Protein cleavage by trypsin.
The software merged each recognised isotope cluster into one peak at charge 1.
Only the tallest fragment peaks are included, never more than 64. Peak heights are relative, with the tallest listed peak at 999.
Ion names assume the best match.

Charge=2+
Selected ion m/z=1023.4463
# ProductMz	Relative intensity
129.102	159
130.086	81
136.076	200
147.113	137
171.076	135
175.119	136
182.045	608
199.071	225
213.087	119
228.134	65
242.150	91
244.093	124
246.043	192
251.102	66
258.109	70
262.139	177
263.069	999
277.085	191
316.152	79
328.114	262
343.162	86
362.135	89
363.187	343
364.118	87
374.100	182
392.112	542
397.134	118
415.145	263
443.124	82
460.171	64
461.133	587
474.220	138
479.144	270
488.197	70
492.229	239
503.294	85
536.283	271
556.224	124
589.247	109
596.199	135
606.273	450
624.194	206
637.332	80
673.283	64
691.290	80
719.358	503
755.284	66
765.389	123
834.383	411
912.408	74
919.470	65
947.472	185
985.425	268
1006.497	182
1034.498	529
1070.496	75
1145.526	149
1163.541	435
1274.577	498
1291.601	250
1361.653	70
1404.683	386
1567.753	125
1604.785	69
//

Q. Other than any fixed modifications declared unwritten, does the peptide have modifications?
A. Reportable modification: yes; oxidation on M2.

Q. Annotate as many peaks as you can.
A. y1 147.113; y2 262.139; y3 363.187; y4 492.229; y5 606.273; y6 719.358; y7 834.383; y8 947.472; y9 1034.498; y10 1163.541; y11 1291.601; y12 1404.683; y13 1567.753; b2 263.069; b3 392.112; b4 479.144; b6 755.284; y1-H2O 129.102; y1-NH3 130.086; y4-H2O 474.220; y5-NH3 589.247; y10-H2O 1145.526; y11-NH3 1274.577; b2-CH4SO 199.071; b3-CH4SO 328.114; b3-H2O 374.100; b4-CH4SO 415.145; b4-H2O 461.133; b5-H2O 624.194; b6-CH4SO 691.290; a3 364.118; internal LN 228.134; internal LQ 242.150; internal NE 244.093; internal SY 251.102; internal QE 258.109; internal M[+15.9949]E 277.085; internal SLD 316.152; internal DLN 343.162; imm(Y) 136.076

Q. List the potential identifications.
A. DM[+15.9949]ESYLQESLDLNETDK
Reliability: very high, 99%

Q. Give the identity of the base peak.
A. The peak at m/z 263.069 is assigned to b2, which represents the first 2 residues (DM), charge 1+.

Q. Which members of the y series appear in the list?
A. y1, y2, y3, y4, y5, y6, y7, y8, y9, y10, y11, y12 and y13.